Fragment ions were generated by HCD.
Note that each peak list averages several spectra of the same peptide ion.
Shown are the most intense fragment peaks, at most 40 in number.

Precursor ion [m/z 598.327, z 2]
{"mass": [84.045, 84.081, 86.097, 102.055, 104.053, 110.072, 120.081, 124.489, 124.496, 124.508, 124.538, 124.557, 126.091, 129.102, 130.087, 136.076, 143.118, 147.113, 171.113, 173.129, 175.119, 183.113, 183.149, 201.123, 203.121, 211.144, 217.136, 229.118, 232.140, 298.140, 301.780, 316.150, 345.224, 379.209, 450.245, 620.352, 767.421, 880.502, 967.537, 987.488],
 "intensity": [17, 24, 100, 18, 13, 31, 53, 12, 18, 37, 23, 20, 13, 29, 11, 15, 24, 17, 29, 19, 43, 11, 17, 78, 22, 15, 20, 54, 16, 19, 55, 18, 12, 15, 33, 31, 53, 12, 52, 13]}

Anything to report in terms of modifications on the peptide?
Yes, acetylation on K6.

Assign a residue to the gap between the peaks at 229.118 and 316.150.
For a gap of 87.032, the match is serine (S), with residue mass 87.032.

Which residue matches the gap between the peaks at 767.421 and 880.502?
The observed gap, 113.081, agrees with the residue mass of leucine or isoleucine (L/I), 113.084.

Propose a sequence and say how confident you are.
* VESLFK(ac)AFGR, near certain

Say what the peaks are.
175.119 is y1; 232.140 is y2; 379.209 is y3; 450.245 is y4; 620.352 is y5; 767.421 is y6; 880.502 is y7; 967.537 is y8; 229.118 is b2; 316.150 is b3; 298.140 is b3-H2O; 201.123 is a2; 84.045 is imm. E-H2O; 86.097 is imm. L/I; 102.055 is imm. E; 120.081 is imm. F; 126.091 is imm. K(ac)-NH3; 143.118 is imm. K(ac)

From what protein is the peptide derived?
Histidine biosynthesis bifunctional protein HisB (hisB, P06987), residues 326 to 335.

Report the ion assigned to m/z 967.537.
That peak, m/z 967.537, is y8: the last 8 residues (SLFKAFGR), charge 1+.